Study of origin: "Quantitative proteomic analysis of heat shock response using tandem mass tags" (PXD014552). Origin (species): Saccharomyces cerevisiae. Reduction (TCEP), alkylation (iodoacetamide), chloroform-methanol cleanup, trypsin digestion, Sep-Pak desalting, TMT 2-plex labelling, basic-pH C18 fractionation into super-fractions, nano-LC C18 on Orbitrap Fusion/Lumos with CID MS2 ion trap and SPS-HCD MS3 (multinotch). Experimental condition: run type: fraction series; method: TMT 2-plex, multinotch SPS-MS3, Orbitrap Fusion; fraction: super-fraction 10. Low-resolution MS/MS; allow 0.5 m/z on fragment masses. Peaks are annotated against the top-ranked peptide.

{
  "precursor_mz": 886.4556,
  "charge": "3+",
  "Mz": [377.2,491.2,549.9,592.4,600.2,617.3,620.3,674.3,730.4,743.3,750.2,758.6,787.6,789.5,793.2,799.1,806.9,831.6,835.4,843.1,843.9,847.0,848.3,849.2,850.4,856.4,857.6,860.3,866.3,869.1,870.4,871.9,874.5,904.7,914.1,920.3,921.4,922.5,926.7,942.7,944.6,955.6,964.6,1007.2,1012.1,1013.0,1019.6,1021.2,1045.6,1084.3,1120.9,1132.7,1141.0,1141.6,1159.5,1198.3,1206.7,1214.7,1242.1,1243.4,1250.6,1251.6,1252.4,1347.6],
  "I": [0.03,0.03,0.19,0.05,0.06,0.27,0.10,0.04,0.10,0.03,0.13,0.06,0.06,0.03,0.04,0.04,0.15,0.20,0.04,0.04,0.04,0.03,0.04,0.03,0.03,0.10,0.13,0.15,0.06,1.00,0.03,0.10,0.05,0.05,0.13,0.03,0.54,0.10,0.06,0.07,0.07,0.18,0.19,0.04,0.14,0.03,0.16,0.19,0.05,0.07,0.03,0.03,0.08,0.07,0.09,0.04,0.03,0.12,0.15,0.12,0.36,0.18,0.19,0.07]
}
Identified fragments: y5 at 617.3, y6 +L at 730.4, y8 +IT at 944.6, y9 +T at 1045.6, y10 +N at 1159.5, y12++ +GK[TMT6plex] at 787.6, y13++ +Y at 869.1, y14++ +D at 926.7, y15++ +W at 1019.6, b1 +[TMT6plex]-F at 377.2, b2 +N at 491.2, b3 +E at 620.3, b5 +WD at 921.4, b9++ at 806.9, b10++ +T at 857.6, b11++ +I at 914.1, b12++ +T at 964.6, b13++ +L at 1021.2, b16++ +PC[Carbamidomethyl]N at 1206.7, b17++ +A at 1242.1, b12-H2O++ at 955.6, b13-H2O++ at 1012.1, a3 at 592.4, b8++ or y11-H2O++ at 750.2, b5 M+1 at 922.5
Peptide candidates:
1. [TMT6plex]-FNEWDYGK[TMT6plex]NTITLPC[Carbamidomethyl]NAR | 0.99
Molecular formula: C113[13C]8H183N29[15N]2O34S
Share of listed intensity explained: 58%
Protein match: tRNA ligase (TRL1, P09880)
Organism: Saccharomyces cerevisiae
Residues whose order the peaks leave open: G7-K8, P14-N16